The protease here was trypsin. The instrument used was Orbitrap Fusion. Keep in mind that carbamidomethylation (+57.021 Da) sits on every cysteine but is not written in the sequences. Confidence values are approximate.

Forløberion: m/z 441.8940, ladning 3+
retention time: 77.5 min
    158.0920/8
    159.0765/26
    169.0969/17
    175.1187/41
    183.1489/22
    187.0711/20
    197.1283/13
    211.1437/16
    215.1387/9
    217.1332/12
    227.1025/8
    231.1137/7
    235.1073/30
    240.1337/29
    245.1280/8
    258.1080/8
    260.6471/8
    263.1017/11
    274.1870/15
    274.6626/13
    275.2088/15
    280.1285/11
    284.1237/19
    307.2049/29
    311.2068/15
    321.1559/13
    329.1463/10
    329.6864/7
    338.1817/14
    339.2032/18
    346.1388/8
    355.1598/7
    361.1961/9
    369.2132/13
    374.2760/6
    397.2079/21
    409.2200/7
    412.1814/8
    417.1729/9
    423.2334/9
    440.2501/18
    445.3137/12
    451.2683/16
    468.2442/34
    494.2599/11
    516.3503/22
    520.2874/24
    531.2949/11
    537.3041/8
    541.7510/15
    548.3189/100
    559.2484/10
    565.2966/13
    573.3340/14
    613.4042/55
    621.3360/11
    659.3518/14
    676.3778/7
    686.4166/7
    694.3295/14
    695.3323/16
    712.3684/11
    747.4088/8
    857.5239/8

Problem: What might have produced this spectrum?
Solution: AAADFTAQPLYR, confident, 99%

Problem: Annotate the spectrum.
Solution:
* 158.0920 = y1-NH3
* 175.1187 = y1
* 258.1080 = int AAD
* 274.6626 = y4++
* 321.1559 = y2-NH3
* 329.1463 = b4
* 338.1817 = y2
* 339.2032 = int QPL
* 451.2683 = y3
* 531.2949 = y4-NH3
* 548.3189 = y4
* 559.2484 = b6-H2O
* 659.3518 = y5-NH3
* 676.3778 = y5
* 747.4088 = y6

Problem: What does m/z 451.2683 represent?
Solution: m/z 451.2683 is due to y3, that is, the last 3 residues (LYR), charge 1+.

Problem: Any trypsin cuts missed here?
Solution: No site was missed.

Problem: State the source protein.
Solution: Enolase (eno, Q5LQL4, Ruegeria pomeroyi), residues 121 to 132.

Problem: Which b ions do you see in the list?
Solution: b4.